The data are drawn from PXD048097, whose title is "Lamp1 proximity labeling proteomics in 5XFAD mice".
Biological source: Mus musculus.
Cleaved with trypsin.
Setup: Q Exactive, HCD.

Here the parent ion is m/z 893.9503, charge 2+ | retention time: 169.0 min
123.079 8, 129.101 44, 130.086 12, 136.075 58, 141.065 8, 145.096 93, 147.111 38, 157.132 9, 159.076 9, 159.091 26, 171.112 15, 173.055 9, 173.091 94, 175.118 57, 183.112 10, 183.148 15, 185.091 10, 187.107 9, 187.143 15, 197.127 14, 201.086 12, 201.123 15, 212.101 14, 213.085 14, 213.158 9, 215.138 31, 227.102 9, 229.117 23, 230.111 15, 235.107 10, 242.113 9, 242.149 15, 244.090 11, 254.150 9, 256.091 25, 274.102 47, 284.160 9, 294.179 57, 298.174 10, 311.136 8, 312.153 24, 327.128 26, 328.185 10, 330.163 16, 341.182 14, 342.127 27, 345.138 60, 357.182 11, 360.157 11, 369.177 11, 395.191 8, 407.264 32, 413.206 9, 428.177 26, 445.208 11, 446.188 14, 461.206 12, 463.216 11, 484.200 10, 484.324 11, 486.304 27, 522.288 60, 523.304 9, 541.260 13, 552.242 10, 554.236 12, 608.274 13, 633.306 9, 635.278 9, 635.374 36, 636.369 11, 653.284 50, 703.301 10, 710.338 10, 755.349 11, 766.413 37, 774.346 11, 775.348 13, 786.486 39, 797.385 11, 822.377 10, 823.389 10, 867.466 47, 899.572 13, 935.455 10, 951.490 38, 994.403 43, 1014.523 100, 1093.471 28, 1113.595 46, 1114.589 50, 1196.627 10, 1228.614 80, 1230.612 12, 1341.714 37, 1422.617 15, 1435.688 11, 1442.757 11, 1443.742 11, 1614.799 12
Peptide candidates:
- TAGDTLDVFTMIDIFK (99%)
PTMs: none
Monoisotopic mass: 1785.8859 Da
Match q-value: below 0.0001
Species: Mus musculus
Stretches of unproven order: T1-A2
Ions assigned:
  129.10 y1-H2O
  130.09 y1-NH3
  145.10 a2
  147.11 y1
  173.06 int. GD
  173.09 b2
  187.14 int. TL-CO
  197.13 int. TL-H2O
  201.12 int. LD-CO
  212.10 b3-H2O
  215.14 int. TL
  229.12 int. LD
  230.11 b3
  244.09 int. AGD
  256.09 int. GDT-H2O
  274.10 int. GDT
  294.18 y2
  312.15 int. DTL-H2O
  327.13 b4-H2O
  328.19 int. LDV
  330.16 int. DTL
  345.14 b4
  360.16 int. MID
  407.26 y3
  428.18 b5-H2O
  446.19 b5
  461.21 int. TMID
  463.22 int. DVFT
  522.29 y4
  541.26 b6-H2O
  635.37 y5
  755.35 b8-H2O
  766.41 y6
  867.47 y7
  1014.52 y8
  1113.60 y9
  1114.59 y9 M+1
  1228.61 y10
  1341.71 y11
  1442.76 y12
  1614.80 y14